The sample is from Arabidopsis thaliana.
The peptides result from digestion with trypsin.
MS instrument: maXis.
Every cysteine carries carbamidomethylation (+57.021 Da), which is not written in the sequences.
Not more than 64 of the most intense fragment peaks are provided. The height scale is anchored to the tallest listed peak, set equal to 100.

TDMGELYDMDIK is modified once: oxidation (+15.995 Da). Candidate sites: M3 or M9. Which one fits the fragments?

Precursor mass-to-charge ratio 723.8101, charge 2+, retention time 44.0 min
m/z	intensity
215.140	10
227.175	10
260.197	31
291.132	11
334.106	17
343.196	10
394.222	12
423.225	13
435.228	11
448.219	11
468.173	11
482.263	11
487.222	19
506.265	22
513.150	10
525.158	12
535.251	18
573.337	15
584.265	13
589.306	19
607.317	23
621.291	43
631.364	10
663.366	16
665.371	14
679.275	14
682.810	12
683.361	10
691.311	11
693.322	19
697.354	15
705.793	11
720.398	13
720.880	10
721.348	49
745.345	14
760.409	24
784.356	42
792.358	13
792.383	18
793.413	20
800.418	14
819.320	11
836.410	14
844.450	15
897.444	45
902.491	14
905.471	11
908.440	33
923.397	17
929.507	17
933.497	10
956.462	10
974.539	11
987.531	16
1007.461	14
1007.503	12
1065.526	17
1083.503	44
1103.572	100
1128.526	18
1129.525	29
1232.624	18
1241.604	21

TDM(+15.99)GELYDMDIK, modified at M3. For y5 at 621.291, y7 at 897.444 and y9 at 1083.503, M3 gives a match and placement on M9 gives none.

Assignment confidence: very strong
Matched peaks:
y7	897.444
y9	1083.503
y5	621.291
y6	784.356
y2	260.197
y4	506.265